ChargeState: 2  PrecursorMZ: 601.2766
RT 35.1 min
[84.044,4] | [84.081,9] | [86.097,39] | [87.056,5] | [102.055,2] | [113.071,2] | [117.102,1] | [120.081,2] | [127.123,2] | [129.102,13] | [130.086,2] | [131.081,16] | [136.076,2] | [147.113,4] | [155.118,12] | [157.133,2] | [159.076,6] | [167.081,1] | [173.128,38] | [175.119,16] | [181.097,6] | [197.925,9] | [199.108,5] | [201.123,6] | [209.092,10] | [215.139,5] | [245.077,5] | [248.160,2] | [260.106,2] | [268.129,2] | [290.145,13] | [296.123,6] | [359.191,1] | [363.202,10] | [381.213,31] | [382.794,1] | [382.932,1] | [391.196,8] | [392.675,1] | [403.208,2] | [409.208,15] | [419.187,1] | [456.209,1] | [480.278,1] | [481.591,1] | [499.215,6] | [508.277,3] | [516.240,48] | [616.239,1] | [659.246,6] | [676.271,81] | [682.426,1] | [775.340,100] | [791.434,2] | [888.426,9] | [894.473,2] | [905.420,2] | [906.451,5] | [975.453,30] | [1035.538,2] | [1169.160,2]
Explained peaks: {"y(6)": 775.340, "y(5)": 676.271, "y(4)": 516.240, "imm. L/I": 86.097, "SI-28 internal": 173.128, "y(8)": 975.453, "y(1)": 175.119, "b(4)-18": 409.208, "y(2)": 290.145, "b(2)-18": 209.092, "y(7)": 888.426, "SI internal": 201.123, "b(3)-18": 296.123, "y(4)-17": 499.215, "y(5)-17": 659.246, "a(2)": 199.108, "ED internal": 245.077, "imm. E-18": 84.044, "b(5)-18": 508.277, "VC(+57.02) internal": 260.106, "a(1)": 102.055, "y(3)": 419.187}
Ranked matches:
1. EPSIVC(+57.02)PEDR (0.99)
Modified residues: carbamidomethylation on C6
Formula: C49H80N14O19S
Matched intensity: 71%
Cleavages seen: 8 of 9
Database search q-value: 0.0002
Species: Schistosoma mansoni

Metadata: The sample was taken from Schistosoma mansoni. Proteins were cut into peptides with trypsin. Spectra from Q Exactive HF.